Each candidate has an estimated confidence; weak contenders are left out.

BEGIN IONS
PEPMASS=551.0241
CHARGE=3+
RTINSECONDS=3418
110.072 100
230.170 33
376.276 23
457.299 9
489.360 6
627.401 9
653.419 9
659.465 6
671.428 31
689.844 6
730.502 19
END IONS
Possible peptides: {"[+229.1629]-VQITHIAGLIK[+229.1629]": "99%"}
Calculated monoisotopic mass: 1650.0598 Da
Precursor error: -5.6 ppm
Explained intensity: 94%
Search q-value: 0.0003
Source protein: 26S proteasome non-ATPase regulatory subunit 11B (psmd11b, F1QGH9)
Organism: Danio rerio
Observed mass: 1650.050 Da
Order not shown by the fragments: V1-Q2, I3-T4, H5-I6, G8-L9
Peak assignments: 376.276 y1 +K[+229.1629], 489.360 y2 +I, 659.465 y4 +GL, 730.502 y5 +A, 457.299 b2 +[+229.1629]-VQ, 671.428 b4 +IT, 653.419 b4-H2O, 110.072 H immonium, 230.170 intact tag

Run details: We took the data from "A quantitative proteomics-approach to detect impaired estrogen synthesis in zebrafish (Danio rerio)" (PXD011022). The specimen is from Danio rerio. Recorded for this sample: material: testis; time: 21 days exposure. The sample was digested using trypsin. Mass spectrometer used: Q Exactive.